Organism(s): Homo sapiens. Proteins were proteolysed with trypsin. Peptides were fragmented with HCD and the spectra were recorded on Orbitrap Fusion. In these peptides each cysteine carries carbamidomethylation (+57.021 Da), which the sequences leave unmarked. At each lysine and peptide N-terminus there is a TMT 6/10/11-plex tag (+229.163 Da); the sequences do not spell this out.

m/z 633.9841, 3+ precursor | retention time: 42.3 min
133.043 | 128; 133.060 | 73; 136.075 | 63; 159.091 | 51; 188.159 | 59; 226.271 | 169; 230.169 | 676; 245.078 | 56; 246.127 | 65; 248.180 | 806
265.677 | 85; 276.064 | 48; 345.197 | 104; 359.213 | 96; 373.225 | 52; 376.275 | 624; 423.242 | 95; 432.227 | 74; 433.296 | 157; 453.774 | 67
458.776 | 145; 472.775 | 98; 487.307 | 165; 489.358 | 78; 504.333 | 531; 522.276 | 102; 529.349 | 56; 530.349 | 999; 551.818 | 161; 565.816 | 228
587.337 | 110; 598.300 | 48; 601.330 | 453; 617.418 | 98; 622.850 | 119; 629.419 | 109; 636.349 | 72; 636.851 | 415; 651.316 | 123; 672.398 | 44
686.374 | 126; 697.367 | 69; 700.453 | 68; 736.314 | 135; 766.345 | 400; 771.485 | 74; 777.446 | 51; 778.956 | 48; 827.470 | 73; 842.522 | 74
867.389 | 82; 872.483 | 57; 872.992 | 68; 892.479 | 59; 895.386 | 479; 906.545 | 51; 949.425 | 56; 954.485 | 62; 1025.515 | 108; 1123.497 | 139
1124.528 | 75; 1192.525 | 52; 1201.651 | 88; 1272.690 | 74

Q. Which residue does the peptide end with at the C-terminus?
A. Lysine, symbol K.

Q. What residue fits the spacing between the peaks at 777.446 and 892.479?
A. Observed difference: 115.033. Matching residue: aspartate (D). Residue mass: 115.027.

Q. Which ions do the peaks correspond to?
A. 133.043 (imm. C(cam)), 136.075 (imm. Y), 230.169 (cleaved tag), 359.213 (b1), 376.275 (y1), 487.307 (y2-NH3), 504.333 (y2), 522.276 (b2), 617.418 (y3), 651.316 (b3), 766.345 (b4), 777.446 (y4), 867.389 (a5), 892.479 (y5), 895.386 (b5), 1123.497 (b7)

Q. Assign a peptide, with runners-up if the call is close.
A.
#1 EYEDEIDCLQK: confident

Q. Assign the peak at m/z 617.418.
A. m/z 617.418 is assigned as y3, that is, the last 3 residues (LQK), charge 1+.

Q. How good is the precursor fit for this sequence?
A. Theoretical m/z 633.9852; mass error -1.7 ppm.

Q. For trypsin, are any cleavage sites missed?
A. Count: 0.

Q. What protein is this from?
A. ORC ubiquitin ligase 1 (OBI1, Q5W0B1), residues 98 to 108.